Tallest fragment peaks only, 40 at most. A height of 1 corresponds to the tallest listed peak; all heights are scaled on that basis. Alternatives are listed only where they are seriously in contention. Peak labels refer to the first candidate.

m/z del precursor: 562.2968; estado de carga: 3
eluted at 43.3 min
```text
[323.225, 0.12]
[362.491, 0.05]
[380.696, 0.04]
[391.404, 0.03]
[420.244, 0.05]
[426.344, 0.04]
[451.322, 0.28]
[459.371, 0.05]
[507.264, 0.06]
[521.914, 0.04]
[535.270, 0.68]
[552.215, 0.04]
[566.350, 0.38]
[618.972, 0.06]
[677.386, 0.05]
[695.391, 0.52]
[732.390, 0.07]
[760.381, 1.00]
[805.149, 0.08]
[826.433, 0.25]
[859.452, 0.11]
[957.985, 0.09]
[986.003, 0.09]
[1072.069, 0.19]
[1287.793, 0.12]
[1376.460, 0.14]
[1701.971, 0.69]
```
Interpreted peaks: 451.322 y(1) +K(+304.21), 566.350 y(2) +D, 695.391 y(3) +E, 826.433 y(4) +M, 420.244 b(1) +(+304.21)-D, 535.270 b(2) +D, 760.381 b(4) +PQ, 859.452 b(5) +V, 677.386 y(3)-H2O, 732.390 a(4)
Possible sequences:
* (+304.21)-DDPQVMEDK(+304.21): 99%
PTMs: a TMTpro tag on the N-terminus and a TMTpro tag on K9
Calculated mass: 1683.8635 Da
Mass error: +3.0 ppm
Explained intensity: 64%
Cleavages seen: 7 of 8
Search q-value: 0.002
Protein: Proline-rich protein 3 (PRR3, P79522)
Protein's organism: Homo sapiens

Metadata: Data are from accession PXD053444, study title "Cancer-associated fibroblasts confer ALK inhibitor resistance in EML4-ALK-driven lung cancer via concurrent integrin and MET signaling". Sample source (organism): Homo sapiens. Experimental condition: run type: fraction series; extract: whole proteome (no phospho-enrichment); tmt channels: vehicle (DMSO) or ALK inhibitor (AL1), monoculture or coculture with fibroblasts, 4 replicates each; fraction: 03. Protease: trypsin. These spectra were measured on Q Exactive.